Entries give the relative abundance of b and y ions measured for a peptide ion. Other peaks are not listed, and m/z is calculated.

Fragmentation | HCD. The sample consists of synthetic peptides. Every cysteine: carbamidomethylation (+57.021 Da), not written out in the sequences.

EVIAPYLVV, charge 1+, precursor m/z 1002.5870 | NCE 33
```
[217.15, 9%] <y2>;
[229.12, 100%] <b2>;
[330.24, 8%] <y3>;
[342.20, 79%] <b3>;
[413.24, 30%] <b4>;
[493.30, 3%] <y4>;
[510.29, 11%] <b5>;
[590.35, 42%] <y5>;
[661.39, 10%] <y6>;
[673.36, 32%] <b6>;
[786.44, 9%] <b7>
```

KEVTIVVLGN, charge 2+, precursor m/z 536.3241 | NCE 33
```
[133.06, 100%] <y1>;
[190.08, 81%] <y2>;
[258.14, 7%] <b2>;
[303.17, 42%] <y3>;
[335.71, 6%] <b6++>;
[357.21, 15%] <b3>;
[385.24, 4%] <b7++>;
[402.23, 9%] <y4>;
[458.26, 6%] <b4>;
[470.30, 4%] <b9++>;
[501.30, 4%] <y5>;
[571.34, 25%] <b5>;
[670.41, 54%] <b6>;
[769.48, 60%] <b7>;
[882.57, 14%] <b8>;
[939.59, 6%] <b9>
```

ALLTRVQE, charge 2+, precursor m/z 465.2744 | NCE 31
```
[148.06, 5%] <y1>;
[185.13, 23%] <b2>;
[276.12, 2%] <y2>;
[298.21, 1%] <b3>;
[373.21, 1%] <y6++>;
[375.19, 1%] <y3>;
[531.29, 6%] <y4>;
[555.36, 4%] <b5>;
[632.34, 47%] <y5>;
[654.43, 3%] <b6>;
[745.42, 100%] <y6>;
[782.49, 3%] <b7>;
[858.50, 4%] <y7>
```

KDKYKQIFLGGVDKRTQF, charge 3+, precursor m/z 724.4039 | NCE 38
```
[166.09, 10%] <y1>;
[244.13, 20%] <b2>;
[332.19, 4%] <b5++>;
[340.20, 4%] <y5++>;
[372.22, 8%] <b3>;
[396.22, 8%] <b6++>;
[397.71, 6%] <y6++>;
[447.25, 4%] <y7++>;
[452.77, 10%] <b7++>;
[475.76, 6%] <y8++>;
[504.27, 11%] <y9++>;
[526.30, 8%] <b8++>;
[535.29, 10%] <b4>;
[551.29, 9%] <y4>;
[560.81, 8%] <y10++>;
[634.34, 5%] <y11++>;
[679.39, 100%] <y5>;
[791.44, 9%] <b6>;
[794.42, 27%] <y6>;
[818.96, 3%] <y14++>;
[893.48, 7%] <y7>;
[904.53, 7%] <b7>;
[950.51, 19%] <y8>;
[1007.53, 94%] <y9>;
[1051.59, 4%] <b8>;
[1120.61, 38%] <y10>;
[1267.68, 22%] <y11>;
[1380.76, 6%] <y12>;
[1508.82, 4%] <y13>
```

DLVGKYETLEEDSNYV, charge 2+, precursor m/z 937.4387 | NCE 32
```
[118.09, 2%] <y1>;
[229.12, 100%] <b2>;
[281.15, 55%] <y2>;
[328.19, 29%] <b3>;
[385.21, 9%] <b4>;
[395.19, 3%] <y3>;
[482.22, 2%] <y4>;
[510.27, 1%] <b9++>;
[513.30, 10%] <b5>;
[574.80, 3%] <b10++>;
[676.37, 22%] <b6>;
[726.29, 2%] <y6>;
[740.35, 2%] <b13++>;
[805.41, 25%] <b7>;
[878.90, 7%] <b15++>;
[906.46, 18%] <b8>;
[1019.54, 22%] <b9>;
[1148.58, 18%] <b10>;
[1277.63, 9%] <b11>;
[1392.65, 7%] <b12>;
[1479.68, 4%] <b13>;
[1593.73, 10%] <b14>
```

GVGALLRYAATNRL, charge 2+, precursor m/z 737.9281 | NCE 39
```
[132.10, 10%] <y1>;
[157.10, 45%] <b2>;
[214.12, 100%] <b3>;
[285.16, 65%] <b4>;
[288.20, 10%] <y2>;
[398.24, 20%] <b5>;
[402.25, 10%] <y3>;
[503.29, 10%] <y4>;
[511.32, 10%] <b6>;
[539.31, 10%] <y9++>;
[574.33, 20%] <y5>;
[645.37, 35%] <y6>;
[659.88, 15%] <y12++>;
[667.42, 25%] <b7>;
[672.38, 30%] <b13++>;
[808.43, 55%] <y7>;
[830.49, 5%] <b8>;
[901.53, 10%] <b9>;
[972.56, 20%] <b10>;
[1073.61, 10%] <b11>;
[1187.65, 20%] <b12>
```